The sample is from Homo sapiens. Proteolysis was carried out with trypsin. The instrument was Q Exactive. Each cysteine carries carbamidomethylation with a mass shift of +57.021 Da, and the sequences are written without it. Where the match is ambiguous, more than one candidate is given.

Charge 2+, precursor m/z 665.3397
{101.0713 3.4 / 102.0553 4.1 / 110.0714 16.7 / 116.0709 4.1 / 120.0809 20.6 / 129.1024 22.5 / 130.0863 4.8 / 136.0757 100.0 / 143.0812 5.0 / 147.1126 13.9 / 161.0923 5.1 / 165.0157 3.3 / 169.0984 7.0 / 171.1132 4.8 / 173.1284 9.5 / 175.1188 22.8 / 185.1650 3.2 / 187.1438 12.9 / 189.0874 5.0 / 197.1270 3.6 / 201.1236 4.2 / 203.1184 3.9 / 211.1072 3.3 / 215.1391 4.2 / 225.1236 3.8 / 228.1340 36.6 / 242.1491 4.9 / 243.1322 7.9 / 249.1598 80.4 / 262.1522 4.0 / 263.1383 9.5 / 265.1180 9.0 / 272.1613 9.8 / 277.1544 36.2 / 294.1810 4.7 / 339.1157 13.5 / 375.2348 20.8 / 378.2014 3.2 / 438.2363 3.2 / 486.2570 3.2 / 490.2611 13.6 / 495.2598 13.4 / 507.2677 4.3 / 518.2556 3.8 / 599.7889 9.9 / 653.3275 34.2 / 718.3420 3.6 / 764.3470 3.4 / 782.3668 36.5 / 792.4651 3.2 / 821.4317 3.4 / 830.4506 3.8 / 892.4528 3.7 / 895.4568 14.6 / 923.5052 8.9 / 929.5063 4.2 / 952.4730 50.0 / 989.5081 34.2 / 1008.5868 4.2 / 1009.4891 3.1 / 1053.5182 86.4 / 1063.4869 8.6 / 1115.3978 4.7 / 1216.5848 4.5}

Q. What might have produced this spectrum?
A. LYTGLEYDLSR
Certainty: very high

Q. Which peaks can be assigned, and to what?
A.
y1: 175.1188
y2: 262.1522
y3: 375.2348
y4: 490.2611
y5: 653.3275
y6: 782.3668
y7: 895.4568
y8: 952.4730
y9: 1053.5182
y10: 1216.5848
b2: 277.1544
b3: 378.2014
y9-H2O^2: 518.2556
y10-H2O^2: 599.7889
a2: 249.1598
internal-GL: 171.1132
internal-LS-CO: 173.1284
internal-LS: 201.1236
internal-LE-CO: 215.1391
internal-LE-H2O: 225.1236
internal-LE: 243.1322
internal-YT: 265.1180
internal-TGL: 272.1613
immonium E: 102.0553
immonium Y: 136.0757

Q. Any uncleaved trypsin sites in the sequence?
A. Count: 0.

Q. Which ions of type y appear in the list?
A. y1, y2, y3, y4, y5, y6, y7, y8, y9 and y10.

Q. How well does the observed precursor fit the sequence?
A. Using the theoretical m/z of 665.3379, one obtains an error of +2.7 ppm.

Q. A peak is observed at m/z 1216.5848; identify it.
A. The ion observed at m/z 1216.5848 is y10. It represents the last 10 residues (YTGLEYDLSR), charge 1+.